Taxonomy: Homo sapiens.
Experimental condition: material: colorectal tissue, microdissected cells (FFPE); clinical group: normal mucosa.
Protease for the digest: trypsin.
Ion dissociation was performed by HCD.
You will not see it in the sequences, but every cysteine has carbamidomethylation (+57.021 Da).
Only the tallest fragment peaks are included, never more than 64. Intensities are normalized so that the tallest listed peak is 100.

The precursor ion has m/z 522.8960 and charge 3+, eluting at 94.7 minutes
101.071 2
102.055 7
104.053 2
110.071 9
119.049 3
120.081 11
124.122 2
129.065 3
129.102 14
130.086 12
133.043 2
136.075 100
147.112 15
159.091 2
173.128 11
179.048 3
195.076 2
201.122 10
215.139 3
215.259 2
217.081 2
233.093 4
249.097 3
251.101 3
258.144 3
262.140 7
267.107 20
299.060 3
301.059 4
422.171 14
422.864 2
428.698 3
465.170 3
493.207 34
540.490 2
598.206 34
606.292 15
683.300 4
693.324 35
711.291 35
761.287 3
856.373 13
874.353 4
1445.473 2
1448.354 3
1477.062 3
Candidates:
1. HESEN(+0.98)LYSIACDK (99%)
Modifications: deamidation on N5
Theoretical neutral mass: 1565.6668 Da
Precursor mass error: -0.4 ppm
Matched intensity: 88%
Neutral mass: 1565.666 Da
Labelled peaks: 147.112 is y(1); 262.140 is y(2); 422.171 is y(3); 493.207 is y(4); 606.292 is y(5); 693.324 is y(6); 856.373 is y(7); 428.698 is y(7)^2; 267.107 is b(2); 598.206 is b(5); 711.291 is b(6); 874.353 is b(7); 129.102 is y(1)-18; 130.086 is y(1)-17; 249.097 is b(2)-18; 465.170 is b(4)-18; 233.093 is b(4)-18^2; 683.300 is a(6); 173.128 is internal-SI-28; 201.122 is internal-SI; 217.081 is internal-ES; 251.101 is internal-YS; 102.055 is immonium E; 110.071 is immonium H; 133.043 is immonium C(cam); 136.075 is immonium Y